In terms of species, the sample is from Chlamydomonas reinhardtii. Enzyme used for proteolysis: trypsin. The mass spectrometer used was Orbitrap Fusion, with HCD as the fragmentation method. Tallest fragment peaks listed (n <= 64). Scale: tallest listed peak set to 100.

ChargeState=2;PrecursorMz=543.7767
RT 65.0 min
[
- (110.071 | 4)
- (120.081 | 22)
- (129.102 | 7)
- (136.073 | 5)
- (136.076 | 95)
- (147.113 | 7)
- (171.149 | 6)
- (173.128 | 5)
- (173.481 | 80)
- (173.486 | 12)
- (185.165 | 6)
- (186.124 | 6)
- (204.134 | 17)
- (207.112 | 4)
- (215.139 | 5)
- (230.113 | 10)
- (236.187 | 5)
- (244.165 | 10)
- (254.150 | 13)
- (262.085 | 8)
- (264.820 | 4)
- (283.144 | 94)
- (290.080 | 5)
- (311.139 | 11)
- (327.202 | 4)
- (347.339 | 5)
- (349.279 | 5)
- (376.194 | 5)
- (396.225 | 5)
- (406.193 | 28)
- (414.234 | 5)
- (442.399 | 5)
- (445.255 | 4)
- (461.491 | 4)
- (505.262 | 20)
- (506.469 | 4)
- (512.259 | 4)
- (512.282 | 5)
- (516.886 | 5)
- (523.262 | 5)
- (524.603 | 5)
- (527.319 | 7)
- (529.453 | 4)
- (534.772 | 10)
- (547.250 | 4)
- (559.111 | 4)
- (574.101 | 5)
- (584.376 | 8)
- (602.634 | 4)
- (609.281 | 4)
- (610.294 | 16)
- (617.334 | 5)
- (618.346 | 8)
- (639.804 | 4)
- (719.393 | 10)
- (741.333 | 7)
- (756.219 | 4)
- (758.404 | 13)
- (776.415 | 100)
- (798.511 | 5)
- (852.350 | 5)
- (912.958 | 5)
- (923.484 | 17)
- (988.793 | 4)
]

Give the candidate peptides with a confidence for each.
YFGTLVSDGK
Assignment confidence: 99%
Other candidates: nothing close

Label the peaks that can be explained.
* 147.113 = y1
* 204.134 = y2
* 406.193 = y4
* 505.262 = y5
* 618.346 = y6
* 719.393 = y7
* 776.415 = y8
* 923.484 = y9
* 311.139 = b2
* 129.102 = y1-H2O
* 186.124 = y2-H2O
* 758.404 = y8-H2O
* 283.144 = a2
* 534.772 = prec-H2O^2+
* 215.139 = internal TL
* 120.081 = immonium F
* 136.076 = immonium Y

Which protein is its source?
Inositol polyphosphate multikinase (CHLRE_12g555450v5, A8IYR0), residues 90 to 99.

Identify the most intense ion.
m/z 776.415 is labelled y8, which refers to the last 8 residues (GTLVSDGK), charge 1+.

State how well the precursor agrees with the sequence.
The m/z calculates to 543.7769, so the error is -0.4 ppm.